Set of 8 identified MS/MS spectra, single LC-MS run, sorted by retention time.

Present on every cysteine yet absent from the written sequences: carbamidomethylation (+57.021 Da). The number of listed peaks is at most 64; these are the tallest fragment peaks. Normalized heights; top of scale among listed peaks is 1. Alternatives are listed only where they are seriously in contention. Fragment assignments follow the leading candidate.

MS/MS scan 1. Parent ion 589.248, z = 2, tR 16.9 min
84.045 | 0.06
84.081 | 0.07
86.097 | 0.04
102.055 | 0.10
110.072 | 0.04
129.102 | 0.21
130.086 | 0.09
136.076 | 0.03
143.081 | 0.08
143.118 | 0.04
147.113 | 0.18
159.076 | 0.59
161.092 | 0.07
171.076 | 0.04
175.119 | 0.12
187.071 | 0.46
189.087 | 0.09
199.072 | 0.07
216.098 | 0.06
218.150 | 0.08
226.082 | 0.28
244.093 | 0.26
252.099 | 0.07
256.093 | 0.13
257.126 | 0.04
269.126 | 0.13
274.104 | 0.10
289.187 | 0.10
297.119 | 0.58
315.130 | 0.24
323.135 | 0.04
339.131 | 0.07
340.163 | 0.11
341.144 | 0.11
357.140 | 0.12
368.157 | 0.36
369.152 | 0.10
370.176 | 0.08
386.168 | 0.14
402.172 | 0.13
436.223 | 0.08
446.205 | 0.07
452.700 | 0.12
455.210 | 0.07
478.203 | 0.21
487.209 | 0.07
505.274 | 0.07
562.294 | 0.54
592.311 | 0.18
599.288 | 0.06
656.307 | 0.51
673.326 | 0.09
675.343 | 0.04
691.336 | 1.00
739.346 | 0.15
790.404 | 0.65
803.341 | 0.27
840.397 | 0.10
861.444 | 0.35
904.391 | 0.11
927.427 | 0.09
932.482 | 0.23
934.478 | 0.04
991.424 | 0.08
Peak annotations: immonium K-17 84.08, y1-18 129.10, y1-17 130.09, immonium Y 136.08, y1 147.11, a2 159.08, b2 187.07, y2 218.15, b3-18 256.09, b3 274.10, y3 289.19, b4-18 357.14, y7-64^2 370.18, y7^2 402.17, y4 436.22, y8^2 452.70, y9-18^2 487.21, y6-64 592.31, y5 599.29, y6 656.31, y7-64 739.35, y7 803.34, y8-64 840.40, y8 904.39, y9-64 927.43, y9 991.42
Peptide candidates:
  DASTM(ox)GYM(ox)AAK [very strong]
Likely also present: ENAAVEGSSGVR/2 at m/z 588.29, with y1 175.12, b2 244.09, b3 315.13, b4 386.17, y5 505.27, y6 562.29, y7 691.34, y8 790.40, y9 861.44, y10 932.48

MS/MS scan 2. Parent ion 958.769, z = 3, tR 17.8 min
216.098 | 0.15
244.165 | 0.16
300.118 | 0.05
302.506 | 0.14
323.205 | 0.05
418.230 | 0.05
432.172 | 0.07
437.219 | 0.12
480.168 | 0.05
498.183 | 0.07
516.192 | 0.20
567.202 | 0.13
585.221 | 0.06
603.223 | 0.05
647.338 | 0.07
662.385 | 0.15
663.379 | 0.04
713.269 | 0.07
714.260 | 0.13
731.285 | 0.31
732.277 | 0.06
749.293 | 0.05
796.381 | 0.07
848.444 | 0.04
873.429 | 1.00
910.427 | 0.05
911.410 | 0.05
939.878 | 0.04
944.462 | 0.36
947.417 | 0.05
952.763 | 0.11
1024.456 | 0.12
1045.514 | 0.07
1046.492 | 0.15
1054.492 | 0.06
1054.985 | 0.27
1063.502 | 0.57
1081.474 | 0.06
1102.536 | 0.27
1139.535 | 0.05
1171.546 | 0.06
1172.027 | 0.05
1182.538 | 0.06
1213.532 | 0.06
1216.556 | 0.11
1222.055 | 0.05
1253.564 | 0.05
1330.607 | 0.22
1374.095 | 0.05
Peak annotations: b2 216.10, y2 244.17, int(PPK) 323.21, y4 418.23, b4 432.17, y8^2 437.22, b5-17 516.19, b6-17 603.22, y6 647.34, b7-18 731.29, b7 749.29, y8 873.43, y9 944.46, parent-18^3 952.76, y10 1045.51, y20-18^2 1054.49, y20-17^2 1054.99, y20^2 1063.50, y11 1102.54, y22^2 1171.55, y23^2 1222.06
Peptide candidates:
  QSSETSEPPKTNEENNGTAPETQSSPK [strong]

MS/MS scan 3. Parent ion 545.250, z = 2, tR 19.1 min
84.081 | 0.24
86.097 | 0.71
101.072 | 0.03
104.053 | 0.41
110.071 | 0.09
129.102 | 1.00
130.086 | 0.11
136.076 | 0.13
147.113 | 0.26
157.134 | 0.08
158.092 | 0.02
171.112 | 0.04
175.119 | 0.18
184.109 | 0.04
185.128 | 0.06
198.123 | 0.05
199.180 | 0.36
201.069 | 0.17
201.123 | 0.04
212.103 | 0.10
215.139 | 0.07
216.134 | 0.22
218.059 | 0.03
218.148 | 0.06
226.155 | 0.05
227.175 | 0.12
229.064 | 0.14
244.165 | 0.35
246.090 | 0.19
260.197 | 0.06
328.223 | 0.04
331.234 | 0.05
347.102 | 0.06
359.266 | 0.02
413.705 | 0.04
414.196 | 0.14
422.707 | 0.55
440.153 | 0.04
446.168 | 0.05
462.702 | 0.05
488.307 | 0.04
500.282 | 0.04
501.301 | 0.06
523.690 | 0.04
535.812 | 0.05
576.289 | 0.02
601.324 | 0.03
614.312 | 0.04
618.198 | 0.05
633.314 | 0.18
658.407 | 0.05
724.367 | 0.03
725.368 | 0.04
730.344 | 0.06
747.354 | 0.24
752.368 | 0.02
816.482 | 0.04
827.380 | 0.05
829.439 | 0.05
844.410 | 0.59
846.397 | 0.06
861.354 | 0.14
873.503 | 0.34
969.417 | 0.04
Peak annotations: immonium L/I 86.10, immonium Q 101.07, immonium M 104.05, y1-17 158.09, y1 175.12, int(NP-28) 184.11, int(NP) 212.10, int(GC) 218.06, b2-17 229.06, b2 246.09, y7-17^2 414.20, y7^2 422.71, b4-17 440.15, y4 576.29, y5 633.31, y6 747.35, y7-17 827.38, y7 844.41
Peptide candidates:
  MNPNGCQIR [very strong]
Likely also present: SKGGTAVEVIK/2 at m/z 544.82, with y1 147.11, b2 216.13, y2 260.20, y3 359.27, y4 488.31, b7 601.32, y6 658.41, y8 816.48, b9 829.44, y9 873.50

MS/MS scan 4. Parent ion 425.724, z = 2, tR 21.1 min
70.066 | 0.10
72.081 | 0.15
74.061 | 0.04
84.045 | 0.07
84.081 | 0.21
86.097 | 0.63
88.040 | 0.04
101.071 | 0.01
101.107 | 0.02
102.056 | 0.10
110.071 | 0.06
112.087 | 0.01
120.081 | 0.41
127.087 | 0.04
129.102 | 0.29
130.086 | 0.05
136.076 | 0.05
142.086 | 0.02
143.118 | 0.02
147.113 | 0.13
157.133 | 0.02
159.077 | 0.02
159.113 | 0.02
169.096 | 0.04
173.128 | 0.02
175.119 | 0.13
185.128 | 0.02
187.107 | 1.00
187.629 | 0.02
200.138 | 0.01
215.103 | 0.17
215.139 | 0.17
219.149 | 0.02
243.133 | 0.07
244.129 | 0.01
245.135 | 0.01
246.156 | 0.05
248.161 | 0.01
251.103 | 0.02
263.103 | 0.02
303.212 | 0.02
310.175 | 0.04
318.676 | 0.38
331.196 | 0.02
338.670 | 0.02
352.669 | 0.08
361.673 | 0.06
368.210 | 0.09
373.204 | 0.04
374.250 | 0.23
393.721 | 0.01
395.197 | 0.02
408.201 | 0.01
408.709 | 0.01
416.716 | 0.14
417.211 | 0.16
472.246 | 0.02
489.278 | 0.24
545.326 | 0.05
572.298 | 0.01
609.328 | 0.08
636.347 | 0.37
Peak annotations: immonium V 72.08, immonium K-17 84.08, a1 88.04, immonium K 101.11, immonium R-17 112.09, immonium F 120.08, y1 175.12, a2 187.11, int(KA) 200.14, b2 215.10, int(DK) 244.13, y2 246.16, int(FD) 263.10, y5^2 318.68, b6^2 338.67, y6^2 368.21, y3 374.25, parent-18^2 416.72, parent-17^2 417.21, y4-17 472.25, y4 489.28, y5 636.35
Peptide candidates:
  DVFDKAR [very strong]

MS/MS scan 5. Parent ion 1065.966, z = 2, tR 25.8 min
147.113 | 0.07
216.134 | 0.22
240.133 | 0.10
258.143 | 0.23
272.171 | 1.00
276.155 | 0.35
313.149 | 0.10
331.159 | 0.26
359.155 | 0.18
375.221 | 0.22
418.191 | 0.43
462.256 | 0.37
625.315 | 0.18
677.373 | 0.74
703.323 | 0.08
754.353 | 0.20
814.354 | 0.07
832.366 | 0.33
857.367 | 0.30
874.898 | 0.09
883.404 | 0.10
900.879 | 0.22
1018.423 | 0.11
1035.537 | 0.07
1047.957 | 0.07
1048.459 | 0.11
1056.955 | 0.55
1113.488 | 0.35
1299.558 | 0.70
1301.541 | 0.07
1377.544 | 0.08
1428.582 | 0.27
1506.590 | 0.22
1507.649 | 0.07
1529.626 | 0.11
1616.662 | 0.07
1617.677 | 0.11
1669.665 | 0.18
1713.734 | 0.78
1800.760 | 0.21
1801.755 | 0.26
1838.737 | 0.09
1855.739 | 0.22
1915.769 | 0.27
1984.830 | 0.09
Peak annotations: y1 147.11, b2 216.13, y2-18 258.14, y2 276.16, b3-18 313.15, b3 331.16, y3 375.22, b4 418.19, y4 462.26, y5 625.32, b7 703.32, y6 754.35, b8-18 814.35, b8 832.37, y15^2 857.37, y7 883.40, y16^2 900.88, b10 1018.42, parent-18^2 1056.96, y9 1113.49, y11 1299.56, b13 1377.54, y12 1428.58, b14 1506.59, y13 1529.63, y14 1616.66, y14 M+1 1617.68, b15 1669.67, y15 1713.73, y16 1800.76, y16 M+1 1801.76, b17-17 1838.74, b17 1855.74, y17 1915.77, b18 1984.83
Peptide candidates:
  SKDSPSTEGETEEEYSVEK [very strong]

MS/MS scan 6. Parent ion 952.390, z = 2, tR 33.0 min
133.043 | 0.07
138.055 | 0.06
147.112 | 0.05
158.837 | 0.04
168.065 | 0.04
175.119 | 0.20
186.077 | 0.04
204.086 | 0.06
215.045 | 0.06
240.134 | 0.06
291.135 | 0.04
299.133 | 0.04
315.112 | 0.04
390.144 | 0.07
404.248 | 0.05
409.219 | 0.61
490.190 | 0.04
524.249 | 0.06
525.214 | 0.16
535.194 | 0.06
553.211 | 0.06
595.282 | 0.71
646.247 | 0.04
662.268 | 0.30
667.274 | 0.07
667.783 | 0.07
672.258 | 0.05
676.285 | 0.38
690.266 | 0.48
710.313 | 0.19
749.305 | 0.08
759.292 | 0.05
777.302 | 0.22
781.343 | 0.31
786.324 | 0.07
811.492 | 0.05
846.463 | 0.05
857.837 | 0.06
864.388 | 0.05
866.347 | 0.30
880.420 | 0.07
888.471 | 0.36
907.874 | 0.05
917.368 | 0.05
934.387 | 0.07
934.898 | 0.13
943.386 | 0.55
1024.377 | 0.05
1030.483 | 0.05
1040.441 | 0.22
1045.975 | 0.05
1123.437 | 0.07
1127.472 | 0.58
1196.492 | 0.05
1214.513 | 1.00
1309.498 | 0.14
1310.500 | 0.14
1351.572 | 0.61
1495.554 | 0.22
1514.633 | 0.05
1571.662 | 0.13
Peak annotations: immonium C(cam) 133.04, y1 175.12, b3-18 315.11, b4 390.14, y3 409.22, y4 524.25, a5 525.21, b5-18 535.19, b5 553.21, y5 595.28, b12-18^2 646.25, a6 662.27, y12-18^2 667.27, y12-17^2 667.78, b6-18 672.26, y12^2 676.29, b6 690.27, y6 710.31, y13-17^2 749.31, b7-18 759.29, b7 777.30, y7 781.34, y14^2 786.32, y15-17^2 857.84, y15^2 866.35, y8 880.42, y16-18^2 907.87, parent-18^2 943.39, b9 1024.38, y9 1040.44, b10 1123.44, y10 1127.47, y11-18 1196.49, y11 1214.51, b12 1309.50, b12 M+1 1310.50, y12 1351.57, b14 1495.55, y13 1514.63, y14 1571.66
Peptide candidates:
  ATCGYHSSCVADADSFR [very strong]

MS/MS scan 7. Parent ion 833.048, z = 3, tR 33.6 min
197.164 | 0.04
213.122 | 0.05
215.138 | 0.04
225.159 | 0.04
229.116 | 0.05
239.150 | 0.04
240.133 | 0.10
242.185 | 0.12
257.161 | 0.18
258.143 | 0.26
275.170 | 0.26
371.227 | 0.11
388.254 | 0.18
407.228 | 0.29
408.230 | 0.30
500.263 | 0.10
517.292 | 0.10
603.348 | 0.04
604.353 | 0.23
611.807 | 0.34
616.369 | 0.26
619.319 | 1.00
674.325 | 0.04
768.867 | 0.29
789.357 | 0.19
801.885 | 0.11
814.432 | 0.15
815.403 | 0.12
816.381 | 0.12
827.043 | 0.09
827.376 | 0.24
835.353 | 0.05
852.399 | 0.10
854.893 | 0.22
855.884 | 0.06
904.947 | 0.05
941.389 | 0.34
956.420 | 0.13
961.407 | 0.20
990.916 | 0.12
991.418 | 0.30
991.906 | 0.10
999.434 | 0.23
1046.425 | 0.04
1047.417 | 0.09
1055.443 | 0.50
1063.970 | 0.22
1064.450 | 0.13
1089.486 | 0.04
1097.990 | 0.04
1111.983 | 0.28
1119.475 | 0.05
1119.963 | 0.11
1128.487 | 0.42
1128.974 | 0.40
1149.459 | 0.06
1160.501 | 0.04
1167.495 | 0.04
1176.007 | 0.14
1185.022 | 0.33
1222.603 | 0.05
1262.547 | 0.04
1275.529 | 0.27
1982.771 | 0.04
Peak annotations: b2-17 225.16, int(VE) 229.12, b2 242.19, y2-18 257.16, y2-17 258.14, y2 275.17, b3 371.23, y3 388.25, b4 500.26, y4 517.29, y10^2 611.81, y5 616.37, b6 674.33, y14^2 768.87, b7 789.36, parent-18^3 827.04, parent-17^3 827.38, y16^2 854.89, b18^2 941.39, b9 961.41, b19^2 990.92, y19^2 999.43, b20-18^2 1046.43, b20^2 1055.44, y20^2 1063.97, b21^2 1111.98, y21-18^2 1119.48, y21-17^2 1119.96, y21^2 1128.49, b12 1160.50, b22-17^2 1167.50, b22^2 1176.01, y22^2 1185.02, y10 1222.60, b13 1275.53
Peptide candidates:
  KLEESSDGDGAADGRDYDVEIQK [very strong]

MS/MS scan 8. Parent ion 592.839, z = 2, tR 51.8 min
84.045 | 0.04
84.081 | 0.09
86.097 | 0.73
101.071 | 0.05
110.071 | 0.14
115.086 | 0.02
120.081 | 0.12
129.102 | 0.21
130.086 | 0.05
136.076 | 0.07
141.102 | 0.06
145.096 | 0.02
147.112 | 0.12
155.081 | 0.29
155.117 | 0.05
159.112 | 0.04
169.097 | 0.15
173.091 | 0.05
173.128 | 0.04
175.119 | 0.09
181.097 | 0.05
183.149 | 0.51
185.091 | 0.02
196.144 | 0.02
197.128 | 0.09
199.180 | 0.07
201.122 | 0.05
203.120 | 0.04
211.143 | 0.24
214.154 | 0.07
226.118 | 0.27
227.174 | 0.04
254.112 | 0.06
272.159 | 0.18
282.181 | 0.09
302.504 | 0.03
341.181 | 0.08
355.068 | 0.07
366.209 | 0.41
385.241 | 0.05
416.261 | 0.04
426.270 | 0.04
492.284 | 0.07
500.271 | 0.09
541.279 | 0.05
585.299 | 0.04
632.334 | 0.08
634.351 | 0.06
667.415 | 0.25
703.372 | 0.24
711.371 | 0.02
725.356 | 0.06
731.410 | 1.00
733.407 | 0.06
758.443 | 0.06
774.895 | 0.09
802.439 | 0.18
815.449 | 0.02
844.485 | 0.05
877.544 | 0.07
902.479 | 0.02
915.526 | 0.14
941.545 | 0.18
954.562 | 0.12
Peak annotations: immonium K-17 84.08, immonium L/I 86.10, y1-18 129.10, y1-17 130.09, int(AP-28) 141.10, a2 145.10, y1 147.11, b2-18 155.08, int(AP) 169.10, b2 173.09, int(PI-28) 183.15, int(PI) 211.14, b3-18 226.12, int(API) 282.18, b4 341.18, y7^2 366.21, y6 634.35, y7-64 667.42, y7 731.41, y8 844.49, y9-64 877.54, y9 941.55
Peptide candidates:
  ATAPIPGALM(ox)VK [very strong]

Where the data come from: The biological source of the sample is Nasonia vitripennis. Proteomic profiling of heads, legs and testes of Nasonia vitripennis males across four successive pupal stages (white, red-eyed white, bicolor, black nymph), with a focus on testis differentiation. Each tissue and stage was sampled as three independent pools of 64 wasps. Protein cleavage by trypsin. Run on Q Exactive HF.